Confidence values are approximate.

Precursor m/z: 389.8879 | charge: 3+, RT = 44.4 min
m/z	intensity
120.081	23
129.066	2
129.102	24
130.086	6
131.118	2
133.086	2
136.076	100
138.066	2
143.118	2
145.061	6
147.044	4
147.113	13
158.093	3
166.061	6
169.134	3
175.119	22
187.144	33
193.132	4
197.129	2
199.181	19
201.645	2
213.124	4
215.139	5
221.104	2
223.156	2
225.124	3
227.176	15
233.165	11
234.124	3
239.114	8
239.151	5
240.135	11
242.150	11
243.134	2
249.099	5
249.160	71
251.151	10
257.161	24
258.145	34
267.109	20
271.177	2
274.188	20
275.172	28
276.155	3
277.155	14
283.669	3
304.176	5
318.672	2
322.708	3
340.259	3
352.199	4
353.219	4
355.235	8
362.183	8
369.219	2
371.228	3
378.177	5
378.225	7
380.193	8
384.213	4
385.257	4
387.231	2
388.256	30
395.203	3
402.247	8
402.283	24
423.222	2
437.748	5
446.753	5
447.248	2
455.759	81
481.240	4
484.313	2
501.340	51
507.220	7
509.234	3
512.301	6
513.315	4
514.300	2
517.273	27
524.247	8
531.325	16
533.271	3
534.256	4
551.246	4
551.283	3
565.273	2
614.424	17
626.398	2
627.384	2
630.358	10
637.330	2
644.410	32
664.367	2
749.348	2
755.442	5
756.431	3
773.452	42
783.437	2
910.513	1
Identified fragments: y1 +R at 175.119, y2 +V at 274.188, y3 +K at 402.283, y3++ at 201.645, y4 +E at 531.325, y5 +L at 644.410, y5++ at 322.708, y6 +E at 773.452, y6++ at 387.231, y7 +H at 910.513, y7++ at 455.759, y7+++ at 304.176, y8++ +I at 512.301, b1 +(+43.01)-T at 145.061, b2 +I at 258.145, b3 +H at 395.203, b4 +E at 524.247, b5 +L at 637.330, y1-NH3 at 158.093, y2-NH3 at 257.161, y3-NH3 at 385.257, y3-NH3++ at 193.132, y4-H2O at 513.315, y4-NH3 at 514.300, y5-H2O at 626.398, y5-NH3 at 627.384, y6-H2O at 755.442, y6-NH3 at 756.431, y6-H2O++ at 378.225, y7-H2O++ at 446.753, y7-NH3++ at 447.248, b2-H2O at 240.135, precursor-NH3+++ at 384.213, internal-LEK-H2O at 353.219, internal-IHE-H2O at 362.183, internal-LEK at 371.228, internal-IHE at 380.193, internal-HELE at 509.234
Plausible peptides: {"(+43.01)-TIHELEKVR": 0.99}
Molecular formula: C50H86N16O16 | Error: +0.9 ppm | Intensity explained: 38% | Source protein: Myosin-7 (MYH7, P12883) | Location: 1522-1530 | Taxon: Homo sapiens | Order not shown by the fragments: none

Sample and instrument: organism=Homo sapiens. Recorded for this sample: clinical group: histologically normal; time: fetal; material: heart; extract: basic reversed-phase peptide fractionation; method: basic reversed-phase fractionation, LTQ Orbitrap Elite; fraction: 11. Digestion protease: trypsin. Fragmentation mode: HCD.